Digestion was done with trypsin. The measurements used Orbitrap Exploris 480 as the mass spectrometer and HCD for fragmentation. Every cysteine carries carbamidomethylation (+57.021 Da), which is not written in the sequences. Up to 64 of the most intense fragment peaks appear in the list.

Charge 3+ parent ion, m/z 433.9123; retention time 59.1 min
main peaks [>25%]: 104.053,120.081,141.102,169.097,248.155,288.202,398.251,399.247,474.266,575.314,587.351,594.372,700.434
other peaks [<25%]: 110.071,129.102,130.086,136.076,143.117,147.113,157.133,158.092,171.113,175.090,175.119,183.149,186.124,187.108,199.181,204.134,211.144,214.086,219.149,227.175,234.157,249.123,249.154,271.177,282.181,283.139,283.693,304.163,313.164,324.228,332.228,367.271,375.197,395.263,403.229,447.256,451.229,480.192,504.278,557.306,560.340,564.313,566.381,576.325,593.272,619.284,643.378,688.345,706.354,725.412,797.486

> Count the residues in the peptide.
Residues: 12.

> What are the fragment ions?
y1: 175.119
y2: 288.202
y3: 403.229
y4: 504.278
y5: 575.314
y6: 706.354
b4: 398.251
b5 2+: 248.155
b6: 594.372
b7: 725.412
y1-NH3: 158.092
y2-NH3: 271.177
y5-H2O: 557.306
y6-H2O: 688.345
a6: 566.381
imm. M: 104.053

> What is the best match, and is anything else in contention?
{"LRGAPVMATDLR": "high, 99%"}
Likely also present: APLLVAER (2+, m/z 434.77): b2 169.097, b3 282.181, y2 304.163, y3 375.197, b4 395.263, y4 474.266, y5 587.351, y6 700.434, y7 797.486